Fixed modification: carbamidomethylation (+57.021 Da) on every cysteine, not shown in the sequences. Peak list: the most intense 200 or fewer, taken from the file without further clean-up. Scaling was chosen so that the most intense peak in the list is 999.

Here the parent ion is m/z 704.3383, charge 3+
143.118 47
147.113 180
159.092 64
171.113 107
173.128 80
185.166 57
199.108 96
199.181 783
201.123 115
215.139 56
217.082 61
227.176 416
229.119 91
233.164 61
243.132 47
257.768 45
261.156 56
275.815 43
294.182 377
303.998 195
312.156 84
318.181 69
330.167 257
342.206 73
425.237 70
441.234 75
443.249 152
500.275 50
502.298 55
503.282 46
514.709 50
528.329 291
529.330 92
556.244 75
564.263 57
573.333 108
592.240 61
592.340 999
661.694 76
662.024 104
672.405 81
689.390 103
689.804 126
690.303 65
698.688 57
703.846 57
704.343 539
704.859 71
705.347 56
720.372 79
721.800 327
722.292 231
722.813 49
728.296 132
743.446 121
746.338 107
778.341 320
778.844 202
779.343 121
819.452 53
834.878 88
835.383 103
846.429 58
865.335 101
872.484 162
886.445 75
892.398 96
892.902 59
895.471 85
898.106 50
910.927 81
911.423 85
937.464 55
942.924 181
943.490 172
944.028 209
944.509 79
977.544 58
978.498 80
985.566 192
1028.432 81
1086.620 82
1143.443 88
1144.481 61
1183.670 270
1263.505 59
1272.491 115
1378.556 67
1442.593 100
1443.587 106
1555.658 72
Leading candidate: LLTDILGIEDYHGDM[Oxidation]DFK (99%)
Protein: Polyribonucleotide nucleotidyltransferase 1, mitochondrial (PNPT1, A0AAA9T7E7); Neutral mass: 2109.993 Da; Residues the ladder does not order: G7-I8, Y11-H12, G13-D14, M15-D16
Annotation: y1 = 147.113, y2 = 294.182, y4 = 556.244, y6 = 728.296, y8^2 = 514.709, y9 = 1143.443, y10 = 1272.491, y12 = 1442.593, y12^2 = 721.800, y13 = 1555.658, y13^2 = 778.341, y14^2 = 834.878, y15^2 = 892.398, y16^2 = 942.924, b2 = 227.176, b4 = 443.249, y12-CH4SO^2 = 689.804, y13-CH4SO^2 = 746.338, y16-CH4SO^2 = 910.927, b4-H2O = 425.237, a2 = 199.181, precursor^3 = 704.343, LTD-H2O internal = 312.156, LTD internal = 330.167, DIL internal = 342.206, y12-CH4SO^2 M+1 = 690.303, y13^2 M+1 = 778.844, y13^2 M+2 = 779.343, y14^2 M+1 = 835.383, y15^2 M+1 = 892.902, y16-CH4SO^2 M+1 = 911.423, y12 M+1 = 1443.587

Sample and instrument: The sample was taken from Bos taurus. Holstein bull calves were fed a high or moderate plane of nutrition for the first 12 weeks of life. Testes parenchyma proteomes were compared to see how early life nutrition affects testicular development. Sample details: material: testes parenchyma. Proteolytic enzyme: trypsin. Note that the data were acquired on Q Exactive with HCD fragmentation.